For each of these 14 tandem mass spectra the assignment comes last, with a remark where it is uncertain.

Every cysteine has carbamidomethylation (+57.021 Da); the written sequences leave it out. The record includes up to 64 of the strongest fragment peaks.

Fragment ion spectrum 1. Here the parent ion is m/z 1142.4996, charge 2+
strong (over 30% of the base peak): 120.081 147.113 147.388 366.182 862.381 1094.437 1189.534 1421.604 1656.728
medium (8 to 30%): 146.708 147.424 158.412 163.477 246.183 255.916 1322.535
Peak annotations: 147.11 is y1 +K | 246.18 is y2 +V | 862.38 is y7 | 1189.53 is y11 | 366.18 is b3 +AFF | 1094.44 is b9 | 1322.54 is b12 +GNG | 1421.60 is b13 +V | 120.08 is F immonium
Suggested sequence: AFFMMHDVDGNGVWDADEVK as its M+1 isotope, 90%
Calculated mass: 2281.9772 Da | Order not fixed by the main ion series: A1-F3, M4-D9, G10-G12, W14-E18

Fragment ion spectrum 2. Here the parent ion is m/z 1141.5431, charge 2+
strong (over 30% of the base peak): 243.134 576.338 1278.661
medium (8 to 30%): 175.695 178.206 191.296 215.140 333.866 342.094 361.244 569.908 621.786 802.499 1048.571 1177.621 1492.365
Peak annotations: 361.24 is y3 +LTK | 576.34 is y5 +SQ | 802.50 is y7 +LI | 1048.57 is y9 +MD | 1177.62 is y10 +E | 1278.66 is y11 +T | 243.13 is b2 +IE | 215.14 is a2
Suggested sequence: IEEN[Deamidated]DSSNLTEMDLISQLTK as its M+1 isotope, 60% or IEENDSSN[Deamidated]LTEMDLISQLTK as its M+1 isotope, 30%
Protein match: Corepressor interacting with RBPJ 1 (LOC113504625, A0A7E5WRP7)

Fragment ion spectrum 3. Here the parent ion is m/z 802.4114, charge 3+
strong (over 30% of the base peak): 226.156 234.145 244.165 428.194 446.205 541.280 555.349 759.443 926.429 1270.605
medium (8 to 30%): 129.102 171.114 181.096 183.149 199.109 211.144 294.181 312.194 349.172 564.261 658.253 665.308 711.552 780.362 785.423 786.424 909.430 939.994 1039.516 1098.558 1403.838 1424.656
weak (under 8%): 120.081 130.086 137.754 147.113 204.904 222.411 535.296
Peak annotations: 147.11 is y1 +K | 234.15 is y2 +S | 349.17 is y3 +N[Deamidated] | 564.26 is y5 +SQ | 665.31 is y6 +T | 926.43 is y8 +FN | 1039.52 is y9 +I | 1270.61 is y12 +GSS | 211.14 is b2 +LP | 312.19 is b3 +T | 129.10 is y1-H2O | 130.09 is y1-NH3 | 294.18 is b3-H2O | 183.15 is a2 | 120.08 is F immonium
Suggested sequence: LPTTDTPKPAIGSSIFNTSQN[Deamidated]SK, 90%
Calculated mass: 2404.2122 Da | Error: +0.1 ppm | Protein match: Nuclear pore complex protein Nup50-like (LOC113507998, A0A7E5X0P3) | Order not fixed by the main ion series: L1-P2, T4-I11, G12-S14, F16-N17, S19-Q20

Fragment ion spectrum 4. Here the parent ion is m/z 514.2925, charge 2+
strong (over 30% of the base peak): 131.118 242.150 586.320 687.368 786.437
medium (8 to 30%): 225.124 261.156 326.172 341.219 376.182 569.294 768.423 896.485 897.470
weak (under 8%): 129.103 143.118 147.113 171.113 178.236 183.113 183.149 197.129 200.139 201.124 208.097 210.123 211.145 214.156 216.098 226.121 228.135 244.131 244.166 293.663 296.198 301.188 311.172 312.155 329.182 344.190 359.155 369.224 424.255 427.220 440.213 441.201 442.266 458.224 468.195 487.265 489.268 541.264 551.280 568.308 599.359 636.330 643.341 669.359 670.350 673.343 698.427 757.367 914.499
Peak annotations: 147.11 is y1 +K | 261.16 is y2 +N | 376.18 is y3 +N[Deamidated] | 489.27 is y4 +L | 586.32 is y5 +P | 293.66 is y5^2+ | 687.37 is y6 +T | 344.19 is y6^2+ | 786.44 is y7 +V | 914.50 is y8 +Q | 242.15 is b2 +LQ | 341.22 is b3 +V | 442.27 is b4 +T | 129.10 is y1-H2O | 244.13 is y2-NH3 | 359.16 is y3-NH3 | 569.29 is y5-NH3 | 669.36 is y6-H2O | 768.42 is y7-H2O | 896.49 is y8-H2O | 897.47 is y8-NH3 | 225.12 is b2-NH3 | 424.26 is b4-H2O | 214.16 is a2 | 183.11 is VT-H2O internal | 183.15 is PL-CO internal | 200.14 is QV-CO internal | 201.12 is VT internal | 211.15 is PL internal | 228.14 is QV internal | 311.17 is QVT-H2O internal | 326.17 is PLN[Deamidated] internal | 329.18 is QVT internal | 427.22 is TPLN[Deamidated] internal | 440.21 is PLN[Deamidated]N internal
Suggested sequence: LQVTPLN[Deamidated]NK, 98%
Calculated mass: 1026.5710 Da | Error: -0.5 ppm | Order not fixed by the main ion series: none

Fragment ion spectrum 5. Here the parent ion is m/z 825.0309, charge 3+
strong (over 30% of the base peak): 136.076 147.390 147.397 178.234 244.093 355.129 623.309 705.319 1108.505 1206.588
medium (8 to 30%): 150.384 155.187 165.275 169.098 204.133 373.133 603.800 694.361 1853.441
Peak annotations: 204.13 is y2 +GK | 623.31 is y6 | 694.36 is y7 +A | 1108.51 is y11 | 244.09 is b2 +EN | 373.13 is b3 +E | 355.13 is b3-H2O | 169.10 is PA internal | 136.08 is Y immonium
Suggested sequence: ENEMLTPASNNYGNENAGTNFGK as its M+1 isotope, 90%
Calculated mass: 2471.0659 Da | Protein match: Uncharacterized protein LOC113500661 isoform X1 (LOC113500661, A0A7E5W9K7) | Order not fixed by the main ion series: E1-N2, M4-Y12, G13-N16, G18-F21, G22-K23

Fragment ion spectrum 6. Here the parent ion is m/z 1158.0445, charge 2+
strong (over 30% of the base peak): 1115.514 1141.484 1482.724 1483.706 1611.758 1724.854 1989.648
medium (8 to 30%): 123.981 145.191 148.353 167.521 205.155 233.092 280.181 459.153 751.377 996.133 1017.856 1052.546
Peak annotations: 751.38 is y7 | 1052.55 is y10 +TSI | 1482.72 is y14 | 1611.76 is y15 +E | 1724.85 is y16 +L | 459.15 is b4-H2O
Suggested sequence: ETMDILESDEVTSIAMSSISR as its M+1 isotope, 90%
Calculated mass: 2313.0716 Da | Protein match: Peroxisomal biogenesis factor 3 (LOC113499318, A0A7E5W4F4) | Order not fixed by the main ion series: E1-I5, S8-V11, T12-I14, A15-R21

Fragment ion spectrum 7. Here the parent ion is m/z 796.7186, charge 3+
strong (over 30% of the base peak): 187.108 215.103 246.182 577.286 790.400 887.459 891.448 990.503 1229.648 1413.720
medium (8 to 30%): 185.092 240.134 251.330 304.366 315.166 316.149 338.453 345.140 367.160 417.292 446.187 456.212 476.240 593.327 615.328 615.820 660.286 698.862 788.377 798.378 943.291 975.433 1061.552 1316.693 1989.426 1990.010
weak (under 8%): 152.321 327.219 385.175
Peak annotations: 246.18 is y2 +VK | 476.24 is y4 +N[Deamidated]D | 577.29 is y5 +T | 790.40 is y7 +NV | 891.45 is y8 +T | 990.50 is y9 +V | 1061.55 is y10 +A | 1229.65 is y12 +PA | 615.33 is y12^2+ | 1316.69 is y13 +S | 1413.72 is y14 +P | 215.10 is b2 +DV | 316.15 is b3 +T | 660.29 is b7 | 975.43 is b10 +VDT | 698.86 is y14-NH3^2+ | 385.18 is b4-H2O | 456.21 is b5-H2O | 187.11 is a2 | 185.09 is PS internal | 240.13 is PAA internal | 315.17 is VTN internal | 345.14 is SAAD internal
Suggested sequence: DVTSAADVDTPSPAAVTNVTN[Deamidated]DVK, 95%
Calculated mass: 2387.1340 Da | Error: -0.0 ppm | Protein match: Gamma-taxilin (LOC113499300, A0A7E5W4D6) | Order not fixed by the main ion series: D1-V2, S4-D7, V8-T10, P13-A14, N18-V19, N21-D22, V23-K24

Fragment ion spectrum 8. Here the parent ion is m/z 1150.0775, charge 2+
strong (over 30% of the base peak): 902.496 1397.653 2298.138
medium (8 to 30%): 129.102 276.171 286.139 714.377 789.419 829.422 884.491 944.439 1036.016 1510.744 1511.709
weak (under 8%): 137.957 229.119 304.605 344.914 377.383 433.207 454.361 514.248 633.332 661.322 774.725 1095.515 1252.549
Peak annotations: 714.38 is y5 | 829.42 is y6 +D | 944.44 is y7 +N[Deamidated] | 1397.65 is y11 | 1510.74 is y12 +L | 1036.02 is y17^2+ | 229.12 is b2 +ID | 514.25 is b5 +LGD | 661.32 is b6 +F | 789.42 is b7 +K | 902.50 is b8 +L | 129.10 is y1-H2O | 884.49 is b8-H2O | 276.17 is FK internal | 286.14 is DLG internal | 433.21 is LGDF internal
Suggested sequence: IDLGDFKLPENLN[Deamidated]DEYFKK, 85%
Calculated mass: 2298.1420 Da | Error: -0.7 ppm | Protein match: Large ribosomal subunit protein eL6 (LOC113503104, A0A7E5WJ27) | Order not fixed by the main ion series: I1-D2, L3-D5, P9-L12, E15-K19

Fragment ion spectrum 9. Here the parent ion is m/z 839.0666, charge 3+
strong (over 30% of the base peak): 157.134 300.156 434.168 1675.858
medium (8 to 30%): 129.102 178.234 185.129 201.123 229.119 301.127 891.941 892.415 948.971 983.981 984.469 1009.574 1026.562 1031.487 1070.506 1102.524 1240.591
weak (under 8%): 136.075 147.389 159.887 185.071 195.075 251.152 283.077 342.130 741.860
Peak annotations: 434.17 is y3 +HYD | 1031.49 is y9 | 1102.52 is y10 +A | 185.13 is b2 +AL | 300.16 is b3 +D | 741.86 is b14^2+ | 983.98 is b19^2+ | 984.47 is y18-H2O^2+ | 157.13 is a2 | 201.12 is LD-CO internal | 229.12 is LD internal | 251.15 is LH internal | 136.08 is Y immonium
Suggested sequence: ALDIDDKAETTTHALADNALHYD as its M+2 isotope, 90%
Calculated mass: 2512.1718 Da | Protein match: UNC93-like protein MFSD11 (LOC113492026, A0A7E5V9Z1) | Order not fixed by the main ion series: A1-L2, I4-H13, L15-A19, H21-D23

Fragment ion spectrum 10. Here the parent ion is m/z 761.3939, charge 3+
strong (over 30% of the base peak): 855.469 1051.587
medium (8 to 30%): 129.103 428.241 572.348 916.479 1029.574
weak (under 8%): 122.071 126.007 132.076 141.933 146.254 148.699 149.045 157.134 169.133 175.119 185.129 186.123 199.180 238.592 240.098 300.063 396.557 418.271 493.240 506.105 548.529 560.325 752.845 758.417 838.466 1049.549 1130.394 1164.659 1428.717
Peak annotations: 175.12 is y1 +R | 572.35 is y5 | 758.42 is y7 +AD | 855.47 is y8 +P | 428.24 is y8^2+ | 1051.59 is y10 +PV | 1164.66 is y11 +L | 185.13 is b2 +IA | 157.13 is a2 | 186.12 is GK internal
Suggested sequence: IANCSADAEGKLPVPADNGLLR as its M+1 isotope, 90%
Calculated mass: 2280.1532 Da | Protein match: Menin (LOC113497173, A0A7E5VW90) | Order not fixed by the main ion series: I1-A2, N3-K11, P13-V14, A16-D17, N18-L21

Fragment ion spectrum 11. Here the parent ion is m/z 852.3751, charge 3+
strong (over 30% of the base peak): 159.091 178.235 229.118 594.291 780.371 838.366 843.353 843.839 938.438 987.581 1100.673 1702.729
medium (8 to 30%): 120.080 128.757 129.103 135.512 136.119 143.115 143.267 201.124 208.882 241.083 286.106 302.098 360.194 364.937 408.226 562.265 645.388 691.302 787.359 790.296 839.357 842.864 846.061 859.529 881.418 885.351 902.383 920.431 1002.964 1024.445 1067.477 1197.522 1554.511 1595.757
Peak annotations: 408.23 is y3 +NFK | 594.29 is y5 +GE | 780.37 is y6 +W | 881.42 is y7 +T | 938.44 is y8 +G | 1067.48 is y9 +E | 902.38 is b8 | 129.10 is y1-H2O | 920.43 is y8-H2O | 885.35 is b8-NH3 | 120.08 is F immonium | 159.09 is W immonium
Suggested sequence: VDDEDTNLVEVEEEGTWGENFK as its M+1 isotope, 90%
Calculated mass: 2553.1031 Da | Order not fixed by the main ion series: V1-L8, V9-E13, G18-E19, N20-K22

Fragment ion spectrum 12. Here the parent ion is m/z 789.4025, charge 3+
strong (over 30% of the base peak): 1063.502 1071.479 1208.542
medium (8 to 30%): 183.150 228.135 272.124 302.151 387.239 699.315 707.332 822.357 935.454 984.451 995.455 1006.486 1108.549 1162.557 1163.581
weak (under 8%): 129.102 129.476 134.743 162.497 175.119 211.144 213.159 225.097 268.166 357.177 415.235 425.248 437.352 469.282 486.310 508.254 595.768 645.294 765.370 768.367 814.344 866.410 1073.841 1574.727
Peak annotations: 175.12 is y1 +R | 699.32 is y5 | 814.34 is y6 +D | 984.45 is y8 +GL | 1071.48 is y9 +S | 1208.54 is y10 +H | 768.37 is y13^2+ +DIV | 415.24 is b8^2+ | 595.77 is y10-H2O^2+ | 645.29 is y11-H2O^2+
Suggested sequence: RISGASEKDIVHSGLDYTMER as its M+2 isotope, 90%
Calculated mass: 2363.1540 Da | Order not fixed by the main ion series: R1-K8, D9-V11, G14-L15, Y17-E20

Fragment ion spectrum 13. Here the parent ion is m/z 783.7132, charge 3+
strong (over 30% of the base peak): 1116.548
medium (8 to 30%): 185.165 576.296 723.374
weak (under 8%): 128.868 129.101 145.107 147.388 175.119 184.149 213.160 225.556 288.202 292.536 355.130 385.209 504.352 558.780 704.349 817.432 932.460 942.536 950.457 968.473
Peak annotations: 175.12 is y1 +R | 576.30 is y5 | 704.35 is y6 +Q | 817.43 is y7 +I | 932.46 is y8 +D | 1116.55 is y10 +PS | 558.78 is y10^2+ | 213.16 is b2 +LV | 185.17 is a2
Suggested sequence: LVAEDQLASM[Oxidation]SAPSDIQAMQAR as its M+1 isotope, 90%
Calculated mass: 2347.1148 Da | Order not fixed by the main ion series: L1-V2, A3-A12, P13-S14, A18-A21

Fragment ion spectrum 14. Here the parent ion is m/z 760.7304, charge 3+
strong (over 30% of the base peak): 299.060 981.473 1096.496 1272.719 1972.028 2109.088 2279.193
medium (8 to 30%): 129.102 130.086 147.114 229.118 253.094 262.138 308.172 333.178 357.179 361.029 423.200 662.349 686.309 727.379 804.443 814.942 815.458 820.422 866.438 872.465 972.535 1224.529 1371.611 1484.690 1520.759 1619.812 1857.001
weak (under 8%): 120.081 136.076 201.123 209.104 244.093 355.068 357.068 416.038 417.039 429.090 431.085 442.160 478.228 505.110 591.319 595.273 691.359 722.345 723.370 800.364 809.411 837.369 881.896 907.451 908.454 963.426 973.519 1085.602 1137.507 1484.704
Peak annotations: 147.11 is y1 +K | 262.14 is y2 +D | 333.18 is y3 +A | 1272.72 is y11 | 814.94 is y15^2+ | 872.47 is y16^2+ +D | 1857.00 is y17 +L | 1972.03 is y18 +D | 2109.09 is y19 +H | 727.38 is y20^3+ +A | 308.17 is b3 +VAH | 423.20 is b4 +D | 722.35 is b7 +LDA | 1520.76 is b14 | 1619.81 is b15 +V | 129.10 is y1-H2O | 130.09 is y1-NH3 | 2279.19 is precursor | 201.12 is DL-CO internal | 209.10 is AH internal | 229.12 is DL internal | 253.09 is HD internal | 357.18 is DAIG internal
Suggested sequence: VAHDLDAIGDEREVVLTLADK as its M+1 isotope, 90%
Calculated mass: 2278.1805 Da | Protein match: U4/U6.U5 tri-snRNP-associated protein 1 (LOC113497625, A0A7E5VXF9) | Order not fixed by the main ion series: I8-D10, E11-V14, L16-L18
Another precursor seems to contribute: INPQHTIPAIVDDGFALSESR, charge 3, m/z 760.73; its peaks: 478.23 is y4 | 662.35 is y6 | 691.36 is b6 | 804.44 is b7 | 866.44 is y8 | 972.54 is b9 | 981.47 is y9 | 1096.50 is y10

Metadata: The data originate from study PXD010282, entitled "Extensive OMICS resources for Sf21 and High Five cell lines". Organisms in this study: Spodoptera frugiperda and Trichoplusia ni. Cleaved with trypsin. The peak lists were processed by MaxQuant, which moves fragments of known charge to their 1+ m/z.